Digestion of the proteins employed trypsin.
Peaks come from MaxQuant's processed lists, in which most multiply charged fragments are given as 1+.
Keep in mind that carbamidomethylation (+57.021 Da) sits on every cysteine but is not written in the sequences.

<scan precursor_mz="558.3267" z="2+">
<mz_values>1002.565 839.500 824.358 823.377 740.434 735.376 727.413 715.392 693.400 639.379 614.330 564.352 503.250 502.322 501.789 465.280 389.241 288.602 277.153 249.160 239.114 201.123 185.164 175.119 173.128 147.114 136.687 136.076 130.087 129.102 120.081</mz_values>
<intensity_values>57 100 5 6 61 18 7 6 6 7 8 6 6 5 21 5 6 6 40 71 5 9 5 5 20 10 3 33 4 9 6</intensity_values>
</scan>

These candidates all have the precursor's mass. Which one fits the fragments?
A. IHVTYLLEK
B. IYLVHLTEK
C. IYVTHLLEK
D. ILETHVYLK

Best fit: C
For the b and y ions, the match counts are 7 for A, 5 for B, 11 for C and 4 for D.

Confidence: 0.99
Peaks accounted for: y1 147.114; y3 389.241; y4 502.322; y5 639.379; y6 740.434; y7 839.500; y8 1002.565; y8^2+ 501.789; b2 277.153; b5 614.330; b6 727.413; y1-H2O 129.102; y1-NH3 130.087; a2 249.160; int VT-CO 173.128; int VT 201.123; int TH 239.114; int THLL 465.280; Y immonium 136.076